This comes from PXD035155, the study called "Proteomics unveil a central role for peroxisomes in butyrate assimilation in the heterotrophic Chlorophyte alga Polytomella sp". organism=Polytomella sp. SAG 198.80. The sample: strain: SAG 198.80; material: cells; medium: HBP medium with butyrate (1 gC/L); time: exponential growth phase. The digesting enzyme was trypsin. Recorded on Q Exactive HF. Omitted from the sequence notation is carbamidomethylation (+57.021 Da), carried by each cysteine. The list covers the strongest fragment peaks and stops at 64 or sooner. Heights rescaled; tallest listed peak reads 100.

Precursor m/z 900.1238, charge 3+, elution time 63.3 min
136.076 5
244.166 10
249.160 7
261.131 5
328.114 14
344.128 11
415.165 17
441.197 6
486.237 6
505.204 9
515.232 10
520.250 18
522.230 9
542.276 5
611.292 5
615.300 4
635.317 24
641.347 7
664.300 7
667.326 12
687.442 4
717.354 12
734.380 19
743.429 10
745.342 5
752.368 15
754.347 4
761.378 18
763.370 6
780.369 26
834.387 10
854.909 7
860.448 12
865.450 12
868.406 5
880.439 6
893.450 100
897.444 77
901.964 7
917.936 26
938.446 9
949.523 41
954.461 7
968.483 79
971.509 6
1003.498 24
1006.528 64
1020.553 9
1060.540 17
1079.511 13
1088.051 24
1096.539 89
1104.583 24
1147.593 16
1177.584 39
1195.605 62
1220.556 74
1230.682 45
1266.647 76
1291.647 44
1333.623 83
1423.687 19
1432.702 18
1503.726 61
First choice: HDGPLPYIPDDLVAVQAYVLW[+31.9898]ER - highly likely
Chemical formula: C125H184N30O37 | Theoretical neutral mass: 2697.3439 Da | Backbone bonds with an ion: 13 of 22 | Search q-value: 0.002 | Precursor neutral mass: 2697.350 Da
Fragment matches: imm Y (136.076), int(PDD) (328.114), int(IPDD) (441.197), y3-NH3 (505.204), b5 (520.250), y3 (522.230), y4 (635.317), b12++ (667.326), y5-NH3 (717.354), y5 (734.380), b14++ (752.368), b7 (780.369), a8 (865.450), b8 (893.450), y6 (897.444), y7 (968.483), y8-NH3 (1079.511), y8 (1096.539), y9-H2O (1177.584), y9 (1195.605), b11 (1220.556), y10 (1266.647), b12 (1333.623), b13 (1432.702), b14 (1503.726)